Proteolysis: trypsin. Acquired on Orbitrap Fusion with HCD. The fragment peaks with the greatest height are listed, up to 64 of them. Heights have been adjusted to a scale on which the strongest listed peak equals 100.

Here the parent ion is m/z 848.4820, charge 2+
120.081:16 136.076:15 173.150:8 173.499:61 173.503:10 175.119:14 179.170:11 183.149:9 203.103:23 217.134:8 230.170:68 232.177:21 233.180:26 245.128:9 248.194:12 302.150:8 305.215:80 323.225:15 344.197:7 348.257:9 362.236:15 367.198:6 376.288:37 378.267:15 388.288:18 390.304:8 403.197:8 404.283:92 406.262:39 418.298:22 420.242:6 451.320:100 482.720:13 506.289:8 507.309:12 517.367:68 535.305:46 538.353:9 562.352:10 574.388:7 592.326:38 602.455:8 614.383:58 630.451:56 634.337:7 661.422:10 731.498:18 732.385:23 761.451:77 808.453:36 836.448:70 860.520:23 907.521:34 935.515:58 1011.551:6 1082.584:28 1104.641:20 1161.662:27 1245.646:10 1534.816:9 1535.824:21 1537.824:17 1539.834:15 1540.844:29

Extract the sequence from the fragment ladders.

For precursor m/z 848.4820 and charge 2+: neutral mass 1694.949 Da.

y series, reading in from the C-terminus, initial value water plus a proton (19.018):
y1 451.320: +432.302 = K(+304.21)
y2 614.383: +163.063 = Y
y3 761.451: +147.068 = F
y4 860.520: +99.069 = V
y6 1104.641: +244.121 = possibly F + P, or L/I + M (order not shown)
y7 1161.662: +57.021 = G
From the last y ion up to MH+: 534.29 = possibly E + T, after taking off the terminal +304.21 (order not shown)

b ladder, read from the N-terminal end, beginning with a proton (1.007):
b1 406.262: +405.255 = T with the terminal +304.21
b2 535.305: +129.043 = E
b3 592.326: +57.021 = G
b5 836.448: +244.122 = possibly F + P, or L/I + M (order not shown)
b6 935.515: +99.067 = V
b7 1082.584: +147.069 = F
b8 1245.646: +163.062 = Y
Between the last b ion and the whole peptide (MH+ - H2O): 432.30 = K(+304.21)

Partial sequence: [+304.2071]-TEG[244.122]VFYK[+304.2071].

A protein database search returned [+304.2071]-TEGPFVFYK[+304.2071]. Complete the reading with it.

PF weighs 244.121, for the gap of 244.122.
Peptide mass: 1694.953 Da (calculated).

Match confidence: very strong, 99%
Peak labels: immonium F at 120.08 | immonium Y at 136.08 | int GPF at 302.15 | tag ion at 305.22 | int PFV at 344.20 | a1 at 378.27 | b1 at 406.26 | y1 at 451.32 | a2 at 507.31 | b2 at 535.31 | b3 at 592.33 | y2 at 614.38 | y3 at 761.45 | a5 at 808.45 | b5 at 836.45 | y4 at 860.52 | a6 at 907.52 | b6 at 935.52 | b7 at 1082.58 | y6 at 1104.64 | y7 at 1161.66 | b8 at 1245.65